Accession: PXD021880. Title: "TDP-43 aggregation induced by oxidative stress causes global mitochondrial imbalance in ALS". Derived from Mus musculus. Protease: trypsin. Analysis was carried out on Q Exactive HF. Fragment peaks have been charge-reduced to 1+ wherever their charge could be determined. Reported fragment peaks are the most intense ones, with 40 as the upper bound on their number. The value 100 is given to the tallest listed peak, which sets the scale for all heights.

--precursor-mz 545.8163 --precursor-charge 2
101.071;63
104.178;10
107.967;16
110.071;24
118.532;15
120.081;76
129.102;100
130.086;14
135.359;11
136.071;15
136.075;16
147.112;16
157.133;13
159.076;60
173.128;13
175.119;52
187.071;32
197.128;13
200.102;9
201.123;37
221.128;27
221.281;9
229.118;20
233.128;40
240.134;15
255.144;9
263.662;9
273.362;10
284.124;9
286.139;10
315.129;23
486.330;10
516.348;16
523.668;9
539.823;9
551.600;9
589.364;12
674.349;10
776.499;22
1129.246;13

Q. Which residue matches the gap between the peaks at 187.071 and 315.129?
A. Peak-to-peak difference 128.058; matches glutamine (Q), residue mass 128.059.

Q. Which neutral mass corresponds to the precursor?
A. The expression (m/z − 1.00728) × 2 evaluates to 1089.618 Da.

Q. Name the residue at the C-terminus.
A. It is lysine (K).

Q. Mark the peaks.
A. 147.112 -> y1, 516.348 -> y4, 776.499 -> y6, 187.071 -> b2, 315.129 -> b3, 129.102 -> y1-H2O, 130.086 -> y1-NH3, 159.076 -> a2, 101.071 -> Imm-Q, 120.081 -> Imm-F

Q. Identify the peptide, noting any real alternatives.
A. {"DAQLFIQKK": 0.98}